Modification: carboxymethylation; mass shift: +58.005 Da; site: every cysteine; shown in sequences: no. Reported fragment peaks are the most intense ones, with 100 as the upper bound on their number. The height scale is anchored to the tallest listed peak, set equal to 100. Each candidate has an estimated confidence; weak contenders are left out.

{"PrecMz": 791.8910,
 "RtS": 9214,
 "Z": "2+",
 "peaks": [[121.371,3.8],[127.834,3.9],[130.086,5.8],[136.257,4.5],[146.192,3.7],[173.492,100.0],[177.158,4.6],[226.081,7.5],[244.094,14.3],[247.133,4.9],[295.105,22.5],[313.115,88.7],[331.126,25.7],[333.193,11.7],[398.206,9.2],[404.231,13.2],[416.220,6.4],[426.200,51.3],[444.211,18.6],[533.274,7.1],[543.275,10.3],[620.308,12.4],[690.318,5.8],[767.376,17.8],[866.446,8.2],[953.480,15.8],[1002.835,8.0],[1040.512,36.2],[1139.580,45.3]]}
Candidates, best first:
1) [Formyl]-SQSIVSSVFSEAWK - 0.85
Modifications: formylation on the N-terminus | Formula: C71H107N17O24 | Calculated monoisotopic mass: 1581.7675 Da | Bonds covered: 11 of 13 | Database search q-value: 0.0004
Annotation:
y1-17	130.09
b2-18	226.08
b2	244.09
b3-18	313.12
b3	331.13
y2	333.19
y3	404.23
a4	416.22
b4-18	426.20
b4	444.21
y4	533.27
b5	543.28
y5	620.31
y6	767.38
y7	866.45
y8	953.48
y9	1040.51
y10	1139.58

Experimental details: Source species: Homo sapiens. BioID proximity labelling in immortalized human podocytes with BirA-tagged RhoA, Rac1 and Cdc42 baits. Baits cover wild-type, nucleotide-free and constitutively active forms to map interactors of each nucleotide state. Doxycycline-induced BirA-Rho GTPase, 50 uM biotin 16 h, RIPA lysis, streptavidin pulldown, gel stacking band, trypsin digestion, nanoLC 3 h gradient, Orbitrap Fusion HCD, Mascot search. The sample: material: immortalized podocytes, streptavidin pulldown; treatment: BioID bait Rac1; genotype: nucleotide-free mutant. The protease here was trypsin. These spectra were measured on Orbitrap Fusion.